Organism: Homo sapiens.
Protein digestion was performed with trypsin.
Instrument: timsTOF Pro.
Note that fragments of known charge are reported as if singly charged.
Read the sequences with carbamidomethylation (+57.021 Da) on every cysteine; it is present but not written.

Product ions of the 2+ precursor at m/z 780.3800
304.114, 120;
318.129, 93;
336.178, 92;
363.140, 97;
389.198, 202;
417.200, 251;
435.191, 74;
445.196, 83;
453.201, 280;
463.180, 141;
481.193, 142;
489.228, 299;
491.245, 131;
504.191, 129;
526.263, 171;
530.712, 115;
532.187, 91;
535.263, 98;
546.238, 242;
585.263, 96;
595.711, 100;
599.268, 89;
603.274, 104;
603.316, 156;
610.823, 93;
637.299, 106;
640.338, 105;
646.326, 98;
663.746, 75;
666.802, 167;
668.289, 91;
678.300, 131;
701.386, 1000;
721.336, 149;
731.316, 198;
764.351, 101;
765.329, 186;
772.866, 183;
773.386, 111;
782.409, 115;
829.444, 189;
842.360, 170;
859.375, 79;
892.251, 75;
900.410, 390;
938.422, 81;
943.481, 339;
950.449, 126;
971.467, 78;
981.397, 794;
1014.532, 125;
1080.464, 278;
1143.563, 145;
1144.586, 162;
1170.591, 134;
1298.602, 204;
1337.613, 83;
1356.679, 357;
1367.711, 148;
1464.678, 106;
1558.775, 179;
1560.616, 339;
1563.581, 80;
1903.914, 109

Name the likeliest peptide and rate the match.
1) TSDIEANQPLETNK (confidence 99%)

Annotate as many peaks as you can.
{"b3": 304.114, "b4": 417.200, "y4": 491.245, "b5": 546.238, "b6-H2O": 599.268, "y6": 701.386, "y13-NH3++": 721.336, "b7": 731.316, "y7": 829.444, "b8-NH3": 842.360, "b8": 859.375, "b9-H2O": 938.422, "y8": 943.481, "y9": 1014.532, "y10": 1143.563}

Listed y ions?
y4, y6, y7, y8, y9 and y10.

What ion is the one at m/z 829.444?
m/z: 829.444 | Ion: y7 | Description: the last 7 residues (QPLETNK), charge 1+